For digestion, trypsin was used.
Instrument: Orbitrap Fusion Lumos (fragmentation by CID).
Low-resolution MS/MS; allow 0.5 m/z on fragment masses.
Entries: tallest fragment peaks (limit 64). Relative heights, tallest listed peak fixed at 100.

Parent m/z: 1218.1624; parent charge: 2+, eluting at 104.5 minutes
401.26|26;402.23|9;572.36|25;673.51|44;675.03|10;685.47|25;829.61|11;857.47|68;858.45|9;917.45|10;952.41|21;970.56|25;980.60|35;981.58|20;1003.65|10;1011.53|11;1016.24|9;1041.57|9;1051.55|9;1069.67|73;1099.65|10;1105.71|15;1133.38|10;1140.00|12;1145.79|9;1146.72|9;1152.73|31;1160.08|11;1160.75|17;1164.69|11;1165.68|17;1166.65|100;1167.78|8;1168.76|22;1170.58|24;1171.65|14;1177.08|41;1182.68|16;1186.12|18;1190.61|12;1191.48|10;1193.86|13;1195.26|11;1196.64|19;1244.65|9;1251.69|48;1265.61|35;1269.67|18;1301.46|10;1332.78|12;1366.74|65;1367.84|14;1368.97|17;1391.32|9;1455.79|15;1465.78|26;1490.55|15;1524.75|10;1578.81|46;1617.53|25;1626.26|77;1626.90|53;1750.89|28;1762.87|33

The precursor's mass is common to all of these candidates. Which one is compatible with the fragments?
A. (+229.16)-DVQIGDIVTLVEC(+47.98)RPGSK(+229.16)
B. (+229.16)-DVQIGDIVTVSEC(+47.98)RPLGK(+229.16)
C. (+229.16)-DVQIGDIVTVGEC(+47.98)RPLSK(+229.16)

(+229.16)-DVQIGDIVTVGEC(+47.98)RPLSK(+229.16), choice C. Match counts for b and y ions: 12 for A, 13 for B and 18 for C.

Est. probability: 90%
Fragment annotation:
572.36: b3
673.51: y4
675.03: y10-H2O 2+
685.47: b4
829.61: y5
857.47: b6
858.45: b6 iso1
970.56: b7
980.60: y6
981.58: y6 iso1
1041.57: a8
1051.55: b8-H2O
1069.67: b8
1152.73: b9-H2O
1166.65: y8
1167.78: y8 iso1
1170.58: b9
1171.65: b9 iso1
1251.69: b10-H2O
1265.61: y9
1269.67: b10
1366.74: y10
1367.84: y10 iso1
1455.79: b12
1465.78: y11
1578.81: y12
1750.89: y14
1762.87: b14